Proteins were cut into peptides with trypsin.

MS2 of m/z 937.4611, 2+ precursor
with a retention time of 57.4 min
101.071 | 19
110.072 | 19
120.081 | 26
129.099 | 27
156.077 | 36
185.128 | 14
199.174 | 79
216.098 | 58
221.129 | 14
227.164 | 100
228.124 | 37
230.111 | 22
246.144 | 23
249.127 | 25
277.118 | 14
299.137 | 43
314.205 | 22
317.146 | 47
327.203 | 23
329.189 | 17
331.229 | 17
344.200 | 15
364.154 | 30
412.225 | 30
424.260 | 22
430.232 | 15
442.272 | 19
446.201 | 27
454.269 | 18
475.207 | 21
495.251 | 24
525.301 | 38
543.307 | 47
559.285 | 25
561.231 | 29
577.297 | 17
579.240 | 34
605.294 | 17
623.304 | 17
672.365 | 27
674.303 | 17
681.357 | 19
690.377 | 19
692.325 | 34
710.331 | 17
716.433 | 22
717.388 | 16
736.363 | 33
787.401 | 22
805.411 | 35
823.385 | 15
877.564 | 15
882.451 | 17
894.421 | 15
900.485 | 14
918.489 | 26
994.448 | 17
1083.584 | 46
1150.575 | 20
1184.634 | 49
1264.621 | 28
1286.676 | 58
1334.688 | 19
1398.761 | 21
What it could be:
- AFNLMFETAIGPSGQYK (tentative)
Observed mass: 1872.908 Da
Fragment matches: 101.071 (imm. Q), 120.081 (imm. F), 495.251 (y4), 736.363 (y7), 1150.575 (y11)